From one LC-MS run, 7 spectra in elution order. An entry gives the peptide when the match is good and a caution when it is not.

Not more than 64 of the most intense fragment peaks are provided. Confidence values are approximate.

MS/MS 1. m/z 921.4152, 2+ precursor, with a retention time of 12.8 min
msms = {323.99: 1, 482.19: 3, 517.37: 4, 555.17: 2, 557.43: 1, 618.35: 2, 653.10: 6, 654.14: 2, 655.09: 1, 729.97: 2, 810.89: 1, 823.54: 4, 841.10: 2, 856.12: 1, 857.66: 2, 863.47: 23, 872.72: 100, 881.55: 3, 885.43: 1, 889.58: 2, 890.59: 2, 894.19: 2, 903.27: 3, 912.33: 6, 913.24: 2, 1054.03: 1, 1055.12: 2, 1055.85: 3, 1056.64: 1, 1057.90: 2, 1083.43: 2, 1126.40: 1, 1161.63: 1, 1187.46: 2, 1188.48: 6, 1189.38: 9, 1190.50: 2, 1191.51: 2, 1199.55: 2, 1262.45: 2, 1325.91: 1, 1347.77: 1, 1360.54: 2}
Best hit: (+229.16)-HDTSASTQS(+79.97)TPASSR (confidence 0.55); (+229.16)-HDTSAS(+79.97)TQSTPASSR (confidence 0.10); (+229.16)-HDTSASTQST(+79.97)PASSR (confidence 0.10); (+229.16)-HDTS(+79.97)ASTQSTPASSR (confidence 0.05)
Precursor neutral mass: 1840.816 Da
Peak assignments, taking the likeliest candidate: 517.37 y5; 482.19 b2; 1083.43 y10-18; 1161.63 y12-98; 555.17 a3; 872.72 precursor-98^2

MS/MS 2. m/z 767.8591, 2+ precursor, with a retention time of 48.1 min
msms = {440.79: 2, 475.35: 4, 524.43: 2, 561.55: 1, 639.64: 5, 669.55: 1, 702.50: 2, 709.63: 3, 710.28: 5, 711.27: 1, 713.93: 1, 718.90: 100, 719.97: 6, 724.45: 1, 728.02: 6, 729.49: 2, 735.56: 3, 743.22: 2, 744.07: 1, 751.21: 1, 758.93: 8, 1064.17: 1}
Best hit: (+42.01)-ASATDS(+79.97)RYGQK(+229.16) (confidence 0.85); (+42.01)-AS(+79.97)ATDSRYGQK(+229.16) (confidence 0.05)
Modified residues: acetylation on the N-terminus, phosphorylation on S6 and a TMT 6/10/11-plex tag on K11
Error: +0.6 ppm
Precursor neutral mass: 1533.704 Da
Peak assignments, taking the likeliest candidate: 724.45 y4; 440.79 y5^2; 524.43 y6^2; 475.35 y6-98^2; 718.90 precursor-98^2; 758.93 precursor-18^2

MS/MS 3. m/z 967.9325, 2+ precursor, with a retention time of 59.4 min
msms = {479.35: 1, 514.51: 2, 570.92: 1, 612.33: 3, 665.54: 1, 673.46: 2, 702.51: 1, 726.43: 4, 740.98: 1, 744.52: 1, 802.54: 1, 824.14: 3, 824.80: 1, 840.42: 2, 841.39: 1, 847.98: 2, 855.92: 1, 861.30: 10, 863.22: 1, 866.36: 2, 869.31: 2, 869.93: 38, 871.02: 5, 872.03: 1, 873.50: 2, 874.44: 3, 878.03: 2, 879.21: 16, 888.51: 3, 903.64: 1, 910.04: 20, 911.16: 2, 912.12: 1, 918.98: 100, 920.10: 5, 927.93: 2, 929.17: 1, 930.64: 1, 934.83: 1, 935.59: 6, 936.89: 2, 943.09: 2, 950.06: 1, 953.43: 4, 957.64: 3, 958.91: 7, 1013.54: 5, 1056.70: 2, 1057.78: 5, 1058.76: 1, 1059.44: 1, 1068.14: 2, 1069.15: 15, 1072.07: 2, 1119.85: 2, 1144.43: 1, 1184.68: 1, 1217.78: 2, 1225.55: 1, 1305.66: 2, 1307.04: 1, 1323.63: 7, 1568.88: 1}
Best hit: (+229.16)-NSLETVGT(+79.97)PDS(+79.97)GRGR (confidence 0.85)
Modified residues: a TMT 6/10/11-plex tag on the N-terminus, phosphorylation on T8 and phosphorylation on S11
Error: +0.3 ppm
Precursor neutral mass: 1933.850 Da
Peak assignments: 612.33 y5; 673.46 b4; 1323.63 b10; 514.51 y5-98; 726.43 y7-98; 1013.54 b8-98; 1305.66 b10-18; 918.98 precursor-98^2; 958.91 precursor-18^2

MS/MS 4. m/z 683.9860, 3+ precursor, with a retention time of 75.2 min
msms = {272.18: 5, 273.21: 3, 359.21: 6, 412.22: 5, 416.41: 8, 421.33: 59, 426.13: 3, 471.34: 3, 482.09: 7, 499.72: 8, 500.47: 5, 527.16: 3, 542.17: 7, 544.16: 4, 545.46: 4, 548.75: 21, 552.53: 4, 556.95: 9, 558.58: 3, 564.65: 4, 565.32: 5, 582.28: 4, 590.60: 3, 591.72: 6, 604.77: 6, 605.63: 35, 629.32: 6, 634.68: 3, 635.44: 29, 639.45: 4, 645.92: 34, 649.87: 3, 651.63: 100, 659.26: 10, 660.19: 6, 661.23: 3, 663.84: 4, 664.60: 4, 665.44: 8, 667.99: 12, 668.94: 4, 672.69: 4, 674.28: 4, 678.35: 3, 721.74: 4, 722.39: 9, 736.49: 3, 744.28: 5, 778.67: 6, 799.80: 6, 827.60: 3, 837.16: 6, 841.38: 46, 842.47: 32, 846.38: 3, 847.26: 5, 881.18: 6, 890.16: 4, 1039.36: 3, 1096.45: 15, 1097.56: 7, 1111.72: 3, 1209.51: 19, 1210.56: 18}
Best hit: (+229.16)-GRVVSNDDGSISYES(+79.97)R (confidence 0.65); (+229.16)-GRVVSNDDGSIS(+79.97)YESR (confidence 0.20)
Precursor neutral mass: 2048.936 Da
Peak assignments, taking the likeliest candidate: 604.77 y10^2; 565.32 b9^2; 665.44 b11^2; 736.49 y6-98; 412.22 y7-98^2; 651.63 precursor-98^3

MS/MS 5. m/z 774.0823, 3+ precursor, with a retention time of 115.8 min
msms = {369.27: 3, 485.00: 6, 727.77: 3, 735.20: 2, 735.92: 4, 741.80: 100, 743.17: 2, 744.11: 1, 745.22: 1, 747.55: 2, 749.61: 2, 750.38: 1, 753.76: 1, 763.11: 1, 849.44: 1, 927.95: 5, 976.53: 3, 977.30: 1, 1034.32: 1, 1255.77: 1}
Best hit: (+229.16)-LNAT(+79.97)ASLEQDK(+229.16)IEPPR (confidence 0.30); (+229.16)-LNATAS(+79.97)LEQDK(+229.16)IEPPR (confidence 0.30)
Precursor neutral mass: 2319.225 Da
Peak assignments, taking the likeliest candidate: 369.27 y3; 485.00 y6^2; 727.77 y10^2; 927.95 b13-98^2; 741.80 precursor-98^3

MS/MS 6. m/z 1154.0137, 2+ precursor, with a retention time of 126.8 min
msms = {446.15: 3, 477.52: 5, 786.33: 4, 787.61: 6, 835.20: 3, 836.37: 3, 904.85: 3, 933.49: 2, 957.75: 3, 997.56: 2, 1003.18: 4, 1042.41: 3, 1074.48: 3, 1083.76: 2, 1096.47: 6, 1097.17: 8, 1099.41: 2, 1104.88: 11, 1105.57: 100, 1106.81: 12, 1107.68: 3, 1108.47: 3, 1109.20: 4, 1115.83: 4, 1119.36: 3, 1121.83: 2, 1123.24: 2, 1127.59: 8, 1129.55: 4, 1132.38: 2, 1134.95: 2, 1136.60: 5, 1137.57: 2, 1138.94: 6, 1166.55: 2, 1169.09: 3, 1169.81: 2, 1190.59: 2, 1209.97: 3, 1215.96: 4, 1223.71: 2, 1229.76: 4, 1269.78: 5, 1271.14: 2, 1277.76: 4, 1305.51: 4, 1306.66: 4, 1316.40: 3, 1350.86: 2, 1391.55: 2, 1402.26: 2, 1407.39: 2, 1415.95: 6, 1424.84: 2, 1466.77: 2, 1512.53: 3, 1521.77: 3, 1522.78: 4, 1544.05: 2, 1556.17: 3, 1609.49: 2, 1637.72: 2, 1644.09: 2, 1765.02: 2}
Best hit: (+229.16)-SEPQDFQEDS(+79.97)WGDTK(+229.16) (confidence 0.90)
Modified residues: a TMT 6/10/11-plex tag on the N-terminus, phosphorylation on S10 and a TMT 6/10/11-plex tag on K15
Error: -0.8 ppm
Precursor neutral mass: 2306.013 Da
Peak assignments: 835.20 y5; 1521.77 y10; 446.15 b2; 786.33 b5; 933.49 b6; 1190.59 b8; 1305.51 b9; 1099.41 y7-18; 1104.88 precursor-98^2

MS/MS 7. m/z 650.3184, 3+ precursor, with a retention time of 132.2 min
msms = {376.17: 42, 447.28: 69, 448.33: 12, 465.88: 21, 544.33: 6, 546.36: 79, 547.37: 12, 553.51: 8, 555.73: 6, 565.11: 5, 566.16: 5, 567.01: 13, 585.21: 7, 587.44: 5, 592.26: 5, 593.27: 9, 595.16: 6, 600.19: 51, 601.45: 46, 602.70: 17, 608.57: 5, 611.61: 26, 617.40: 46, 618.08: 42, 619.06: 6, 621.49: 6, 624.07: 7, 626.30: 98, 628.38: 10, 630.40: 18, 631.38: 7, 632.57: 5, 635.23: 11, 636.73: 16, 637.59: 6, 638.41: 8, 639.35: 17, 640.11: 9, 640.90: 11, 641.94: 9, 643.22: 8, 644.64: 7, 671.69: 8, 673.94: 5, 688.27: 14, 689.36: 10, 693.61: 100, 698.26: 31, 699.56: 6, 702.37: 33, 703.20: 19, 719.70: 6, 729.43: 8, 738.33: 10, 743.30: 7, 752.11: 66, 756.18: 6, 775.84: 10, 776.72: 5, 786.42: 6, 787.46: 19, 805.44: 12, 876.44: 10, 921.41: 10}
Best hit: (+229.16)-DS(+79.97)SVPGS(+79.97)PSSIVAK(+229.16) (confidence 0.60); (+229.16)-DSS(+79.97)VPGS(+79.97)PSSIVAK(+229.16) (confidence 0.25)
Precursor neutral mass: 1947.933 Da
Peak assignments, taking the likeliest candidate: 376.17 y1; 447.28 y2; 546.36 y3; 465.88 y7^2; 626.30 y10^2; 698.26 b4; 602.70 b9^2; 702.37 b11^2; 752.11 b12^2; 787.46 b13^2; 729.43 y5-17; 600.19 b4-98; 921.41 b7-98; 553.51 b9-98^2; 593.27 b9-18^2; 636.73 b10-18^2; 738.33 b13-98^2; 618.08 precursor-98^3; 448.33 y2 13C; 547.37 y3 13C

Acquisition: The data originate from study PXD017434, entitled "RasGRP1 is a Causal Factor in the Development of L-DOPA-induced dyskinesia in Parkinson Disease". Origin (species): Mus musculus. The sample: material: striatum; treatment: L-DOPA; extract: phosphopeptide enrichment (Fe-NTA). Proteins were cut into peptides with trypsin. For these measurements the instrument was Orbitrap Fusion and fragmentation was done by CID. Expect fragment mass errors of up to 0.5 m/z.